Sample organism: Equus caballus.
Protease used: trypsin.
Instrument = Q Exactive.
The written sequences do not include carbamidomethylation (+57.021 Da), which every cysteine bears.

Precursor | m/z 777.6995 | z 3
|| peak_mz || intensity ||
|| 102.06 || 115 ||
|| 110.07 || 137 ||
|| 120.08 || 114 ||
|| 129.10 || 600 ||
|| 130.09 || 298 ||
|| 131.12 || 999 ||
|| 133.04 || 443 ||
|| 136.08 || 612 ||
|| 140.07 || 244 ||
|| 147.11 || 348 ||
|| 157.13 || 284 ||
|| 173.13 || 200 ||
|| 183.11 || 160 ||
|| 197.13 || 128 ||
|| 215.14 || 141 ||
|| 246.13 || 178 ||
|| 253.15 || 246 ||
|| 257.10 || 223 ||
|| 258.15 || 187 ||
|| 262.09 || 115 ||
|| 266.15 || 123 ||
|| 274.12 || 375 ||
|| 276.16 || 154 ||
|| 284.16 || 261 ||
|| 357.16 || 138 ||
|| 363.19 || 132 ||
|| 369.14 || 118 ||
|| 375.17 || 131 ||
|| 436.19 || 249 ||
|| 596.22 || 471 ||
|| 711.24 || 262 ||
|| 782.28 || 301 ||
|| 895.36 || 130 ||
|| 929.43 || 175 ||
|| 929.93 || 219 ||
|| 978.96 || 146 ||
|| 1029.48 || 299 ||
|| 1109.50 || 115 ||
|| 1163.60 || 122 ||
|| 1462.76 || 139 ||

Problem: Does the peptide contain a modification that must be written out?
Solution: No reportable modification.

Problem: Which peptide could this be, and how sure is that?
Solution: LCTVATLRATYGELADCCEK
Confidence: very strong

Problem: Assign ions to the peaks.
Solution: Y immonium 136.08 | y(1)-H2O 129.10 | y(4) 596.22 | C(cam) immonium 133.04 | b(2) 274.12 | y(1) 147.11 | y(6) 782.28 | y(18)²⁺ 1029.48 | y(1)-NH3 130.09 | y(5) 711.24 | y(3) 436.19 | y(16)²⁺ 13C 929.93 | y(2)-H2O 258.15 | a(2) 246.13 | y(16)²⁺ 929.43 | y(2) 276.16 | y(17)²⁺ 978.96 | int. TL 215.14 | b(3)-H2O 357.16 | b(3) 375.17 | int. TL-H2O 197.13 | y(19)²⁺ 1109.50 | E immonium 102.06 | int. CT 262.09